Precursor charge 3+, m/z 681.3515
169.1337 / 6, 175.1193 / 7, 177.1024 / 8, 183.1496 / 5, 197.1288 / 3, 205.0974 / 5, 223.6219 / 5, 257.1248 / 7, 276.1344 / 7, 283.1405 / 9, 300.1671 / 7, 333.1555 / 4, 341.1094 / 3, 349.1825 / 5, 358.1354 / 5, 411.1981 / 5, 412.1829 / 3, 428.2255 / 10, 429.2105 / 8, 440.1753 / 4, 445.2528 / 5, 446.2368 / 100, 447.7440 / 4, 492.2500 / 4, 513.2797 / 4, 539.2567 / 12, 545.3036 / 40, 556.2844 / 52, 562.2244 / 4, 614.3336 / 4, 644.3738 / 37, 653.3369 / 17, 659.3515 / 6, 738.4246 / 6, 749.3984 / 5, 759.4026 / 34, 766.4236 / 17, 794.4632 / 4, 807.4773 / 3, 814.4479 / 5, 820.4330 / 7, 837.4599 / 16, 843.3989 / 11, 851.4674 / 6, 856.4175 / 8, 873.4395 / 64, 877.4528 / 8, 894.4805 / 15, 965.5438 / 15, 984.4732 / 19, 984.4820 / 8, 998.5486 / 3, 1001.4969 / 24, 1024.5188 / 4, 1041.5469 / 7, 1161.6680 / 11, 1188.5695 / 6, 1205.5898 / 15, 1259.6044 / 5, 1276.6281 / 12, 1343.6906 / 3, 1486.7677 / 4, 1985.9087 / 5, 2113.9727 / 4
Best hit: [Carbamyl]-KQQQPLAGFQNDVVPSSR
Est. probability: 0.90
Monoisotopic mass: 2041.0341 Da
Error: -0.7 ppm
Intensity explained: 85%
Cleavages seen: 15 of 17
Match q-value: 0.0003
Organism: Enterobacter cloacae
Measured neutral mass: 2041.033 Da
Fragment ions:
169.1337 → int. VP-28
175.1193 → y1
177.1024 → int. GF-28
197.1288 → int. VP
205.0974 → int. GF
223.6219 → y4^2
257.1248 → int. QQ
276.1344 → int. FQ
283.1405 → b2-17
300.1671 → b2
333.1555 → int. GFQ
349.1825 → y3
358.1354 → int. QND
411.1981 → b3-17
428.2255 → b3
429.2105 → y4-17
446.2368 → y4
447.7440 → b8^2
492.2500 → y9-18^2
539.2567 → b4-17
545.3036 → y5
556.2844 → b4
614.3336 → int. PLAGFQ
644.3738 → y6
653.3369 → b5
738.4246 → a6
749.3984 → b6-17
759.4026 → y7
766.4236 → b6
820.4330 → b7-17
837.4599 → b7
856.4175 → y8-17
873.4395 → y8
877.4528 → b8-17
894.4805 → b8
984.4732 → y9-17
1001.4969 → y9
1024.5188 → b9-17
1041.5469 → b9
1188.5695 → y11-17
1205.5898 → y11
1259.6044 → y12-17
1276.6281 → y12
1486.7677 → y14

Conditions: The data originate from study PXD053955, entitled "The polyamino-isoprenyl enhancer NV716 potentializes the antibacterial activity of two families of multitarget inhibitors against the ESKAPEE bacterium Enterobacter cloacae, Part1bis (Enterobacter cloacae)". The sample under study is from Enterobacter cloacae. Sample conditions: strain: ATCC 23355; material: cell lysate; extract: streptavidin enrichment of click-labelled proteins. Protease for the digest: trypsin. Acquired on Q Exactive Plus. Charge deconvolution was applied to those fragments whose charge was readable.